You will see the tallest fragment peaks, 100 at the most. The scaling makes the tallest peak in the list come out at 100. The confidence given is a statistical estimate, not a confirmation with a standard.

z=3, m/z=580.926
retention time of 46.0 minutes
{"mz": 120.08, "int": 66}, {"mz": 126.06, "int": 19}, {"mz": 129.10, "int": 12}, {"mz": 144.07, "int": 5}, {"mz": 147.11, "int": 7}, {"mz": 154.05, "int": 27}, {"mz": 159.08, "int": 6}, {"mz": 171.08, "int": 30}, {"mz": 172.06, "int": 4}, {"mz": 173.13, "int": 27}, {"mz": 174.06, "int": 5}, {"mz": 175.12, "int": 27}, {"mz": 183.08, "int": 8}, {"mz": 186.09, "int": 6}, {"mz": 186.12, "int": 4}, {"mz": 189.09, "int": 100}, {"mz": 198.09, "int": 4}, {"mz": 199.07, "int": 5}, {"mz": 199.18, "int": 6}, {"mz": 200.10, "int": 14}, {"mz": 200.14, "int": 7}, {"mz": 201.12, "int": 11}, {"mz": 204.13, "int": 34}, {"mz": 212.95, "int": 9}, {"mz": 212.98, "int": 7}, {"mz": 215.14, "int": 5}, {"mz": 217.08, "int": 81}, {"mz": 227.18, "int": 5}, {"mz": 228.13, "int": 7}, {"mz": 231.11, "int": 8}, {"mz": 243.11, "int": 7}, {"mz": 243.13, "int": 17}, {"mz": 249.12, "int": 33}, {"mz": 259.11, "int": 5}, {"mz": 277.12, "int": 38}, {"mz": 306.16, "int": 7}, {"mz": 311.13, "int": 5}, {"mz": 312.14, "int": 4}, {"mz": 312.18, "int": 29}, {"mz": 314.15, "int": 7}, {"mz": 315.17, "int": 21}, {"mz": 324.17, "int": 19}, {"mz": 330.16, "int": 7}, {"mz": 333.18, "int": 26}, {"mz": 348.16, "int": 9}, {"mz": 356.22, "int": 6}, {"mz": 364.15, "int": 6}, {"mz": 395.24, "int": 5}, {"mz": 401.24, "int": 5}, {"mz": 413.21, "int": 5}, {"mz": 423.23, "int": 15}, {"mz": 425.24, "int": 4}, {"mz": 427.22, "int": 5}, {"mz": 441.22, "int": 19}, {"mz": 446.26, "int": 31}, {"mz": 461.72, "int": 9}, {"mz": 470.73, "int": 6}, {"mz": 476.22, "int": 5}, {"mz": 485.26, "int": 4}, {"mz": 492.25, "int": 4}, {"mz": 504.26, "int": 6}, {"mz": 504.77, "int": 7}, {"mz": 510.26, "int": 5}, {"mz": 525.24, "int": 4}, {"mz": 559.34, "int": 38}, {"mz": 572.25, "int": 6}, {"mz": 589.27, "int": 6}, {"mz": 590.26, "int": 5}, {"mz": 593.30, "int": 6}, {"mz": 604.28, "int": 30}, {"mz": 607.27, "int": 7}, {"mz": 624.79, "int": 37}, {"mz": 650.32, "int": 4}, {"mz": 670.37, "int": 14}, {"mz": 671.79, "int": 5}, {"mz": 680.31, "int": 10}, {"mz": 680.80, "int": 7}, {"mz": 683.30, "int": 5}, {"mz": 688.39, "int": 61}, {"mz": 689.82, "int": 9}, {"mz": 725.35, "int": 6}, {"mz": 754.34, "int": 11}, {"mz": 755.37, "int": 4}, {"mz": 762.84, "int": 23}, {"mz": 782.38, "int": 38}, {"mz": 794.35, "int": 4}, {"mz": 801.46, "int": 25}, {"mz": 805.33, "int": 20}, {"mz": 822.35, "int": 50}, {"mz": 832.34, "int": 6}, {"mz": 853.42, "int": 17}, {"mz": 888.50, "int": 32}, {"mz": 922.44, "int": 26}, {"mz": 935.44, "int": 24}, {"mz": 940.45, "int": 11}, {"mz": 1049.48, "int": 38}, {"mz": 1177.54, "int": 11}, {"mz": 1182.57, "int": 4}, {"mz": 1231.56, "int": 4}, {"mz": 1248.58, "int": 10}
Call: SEFEAQNIW[Dioxidation]YEHR, 90%
Theoretical neutral mass: 1739.7540 Da; Backbone bonds with an ion: 11 of 12; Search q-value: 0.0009; Observed mass: 1739.756 Da; Order not shown by the fragments: S1-E2
Peak annotations: 120.08 imm. F, 175.12 y1, 189.09 a2, 199.07 b2-H2O, 217.08 b2, 312.18 y2, 314.15 AQN internal, 348.16 FEA internal, 364.15 b3, 441.22 y3, 476.22 FEAQ internal, 525.24 y7 2+, 589.27 y8 2+, 604.28 y4, 624.79 y9 2+, 680.31 y10-H2O 2+, 680.80 y10-NH3 2+, 762.84 y11 2+, 805.33 y5-NH3, 822.35 y5, 935.44 y6, 1049.48 y7, 1177.54 y8, 1231.56 y9-NH3, 1248.58 y9

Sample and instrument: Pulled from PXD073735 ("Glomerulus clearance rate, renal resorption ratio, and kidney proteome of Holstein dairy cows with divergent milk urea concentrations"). Origin (species): Bos taurus. Sample conditions: strain: German Holstein; material: kidney cortex and medulla; medium: total mixed ration, 15% crude protein. For digestion, trypsin was used. What were the spectra measured on? Q Exactive HF.